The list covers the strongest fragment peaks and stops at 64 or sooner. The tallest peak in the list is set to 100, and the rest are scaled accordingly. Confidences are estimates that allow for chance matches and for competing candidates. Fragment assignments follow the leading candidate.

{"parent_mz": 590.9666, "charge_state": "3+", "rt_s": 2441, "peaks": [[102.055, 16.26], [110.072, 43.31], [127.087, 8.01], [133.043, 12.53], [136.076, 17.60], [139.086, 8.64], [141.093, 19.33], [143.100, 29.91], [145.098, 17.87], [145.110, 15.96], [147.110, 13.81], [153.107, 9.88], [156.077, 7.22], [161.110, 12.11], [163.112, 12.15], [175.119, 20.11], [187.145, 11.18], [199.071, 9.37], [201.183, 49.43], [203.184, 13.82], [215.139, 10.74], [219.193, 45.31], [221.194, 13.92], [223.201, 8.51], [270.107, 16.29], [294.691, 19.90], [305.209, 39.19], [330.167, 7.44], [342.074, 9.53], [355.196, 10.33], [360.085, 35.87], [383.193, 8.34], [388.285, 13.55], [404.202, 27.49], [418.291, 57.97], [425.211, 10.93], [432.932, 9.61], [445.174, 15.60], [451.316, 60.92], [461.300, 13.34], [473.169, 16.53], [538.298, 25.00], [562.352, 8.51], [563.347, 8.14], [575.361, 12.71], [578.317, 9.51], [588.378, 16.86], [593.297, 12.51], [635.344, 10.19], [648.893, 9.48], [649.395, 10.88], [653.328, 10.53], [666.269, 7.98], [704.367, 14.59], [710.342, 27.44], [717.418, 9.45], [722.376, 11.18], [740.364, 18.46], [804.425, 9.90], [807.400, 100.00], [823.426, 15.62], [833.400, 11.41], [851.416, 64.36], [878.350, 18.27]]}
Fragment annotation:
mz,ion
175.119,y1 +R
425.211,y3 +YS
538.298,y4 +I
653.328,y5 +D
710.342,y6 +G
807.400,y7 +P
404.202,y7(2+)
418.291,b1 +[iTRAQ8plex]-L
578.317,b2 +C[Carbamidomethyl]
635.344,b3 +G
722.376,b4 +S
851.416,b5 +E
704.367,b4-H2O
833.400,b5-H2O
823.426,a5
270.107,internal PGD
383.193,internal IPGD
102.055,immonium E
133.043,immonium C(cam)
136.076,immonium Y
305.209,cleaved tag
Candidate sequences:
  [iTRAQ8plex]-LC[Carbamidomethyl]GSEIPGDIYSR (confidence 0.99)
PTMs: an iTRAQ 8-plex tag on the N-terminus and carbamidomethylation on C2
Error: -8.2 ppm
Intensity explained: 42%
Backbone bonds with an ion: 11 of 12
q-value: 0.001
Species: Penaeus vannamei
Precursor neutral mass: 1769.878 Da

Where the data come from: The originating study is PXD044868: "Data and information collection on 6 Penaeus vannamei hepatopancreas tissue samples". The sample analysed here came from Penaeus vannamei. Sample conditions: material: hepatopancreas; treatment: white spot syndrome virus infection; time: 12 h post infection. Digestion enzyme: trypsin. The instrument in this experiment was Q Exactive HF.